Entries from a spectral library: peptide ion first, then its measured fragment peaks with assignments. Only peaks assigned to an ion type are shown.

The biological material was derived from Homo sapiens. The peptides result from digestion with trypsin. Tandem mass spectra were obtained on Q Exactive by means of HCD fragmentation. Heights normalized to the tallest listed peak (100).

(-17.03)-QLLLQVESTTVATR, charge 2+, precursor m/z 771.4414
(175.12, 37.3) y1+
(310.21, 14.0) a3+
(338.21, 54.1) b3+
(347.21, 28.0) y3+
(355.24, 15.0) int(LLQ)
(423.30, 24.4) a4+
(451.29, 40.7) b4+
(579.35, 19.2) b5+
(735.40, 35.0) y7+
(864.45, 100.0) y8+
(963.52, 83.9) y9+
(1074.55, 14.6) y10-NH3+
(1091.57, 43.6) y10+
Assignment confidence: 0.99

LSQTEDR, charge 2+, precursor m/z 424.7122
(60.05, 11.2) imm(S)
(74.06, 8.3) imm(T)
(84.05, 11.2) imm(E-H2O)
(86.10, 100.0) imm(L/I)
(101.07, 12.9) imm(Q)
(102.06, 8.9) imm(E)
(112.09, 7.0) imm(R-NH3)
(173.13, 14.9) a2+
(175.12, 20.6) y1+
(201.12, 9.1) b2+
(290.15, 5.5) y2+
(315.65, 5.4) y5-H2O++
(520.24, 11.0) y4+
(648.30, 5.6) y5+
(735.33, 5.0) y6+
Assignment confidence: 0.98

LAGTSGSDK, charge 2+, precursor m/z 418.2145
(74.06, 1.5) imm(T)
(84.08, 9.3) imm(K-NH3)
(86.10, 100.0) imm(L/I)
(129.10, 8.7) y1-H2O+
(130.09, 2.2) y1-NH3+
(147.11, 4.5) y1+
(157.13, 44.1) a2+
(159.08, 1.9) int(GT)
(185.13, 23.4) b2+
(242.15, 1.6) b3+
(262.14, 2.8) y2+
(406.19, 1.8) y4+
(493.23, 4.6) y5+
(633.29, 3.2) y7-H2O+
(651.30, 14.4) y7+
(704.32, 1.6) y8-H2O+
(722.33, 7.1) y8+
Assignment confidence: 0.99

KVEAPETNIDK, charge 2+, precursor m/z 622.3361
(86.10, 13.7) imm(L/I)
(101.11, 8.3) a1+
(102.06, 8.3) imm(E)
(129.10, 100.0) y1-H2O+
(130.09, 8.7) y1-NH3+
(147.11, 17.7) y1+
(210.16, 4.1) b2-H2O+
(211.15, 4.1) b2-NH3+
(228.17, 7.8) b2+
(262.14, 10.3) y2+
(357.21, 6.0) b3+
(400.26, 4.5) a4+
(428.25, 8.5) b4+
(489.27, 4.0) y4+
(590.32, 5.2) y5+
(816.41, 33.5) y7+
(869.44, 4.8) b8+
(887.45, 11.5) y8+
(998.48, 4.3) y9-H2O+
(1016.49, 23.8) y9+
(1097.55, 5.7) b10+
(1115.56, 12.4) y10+
Assignment confidence: 0.99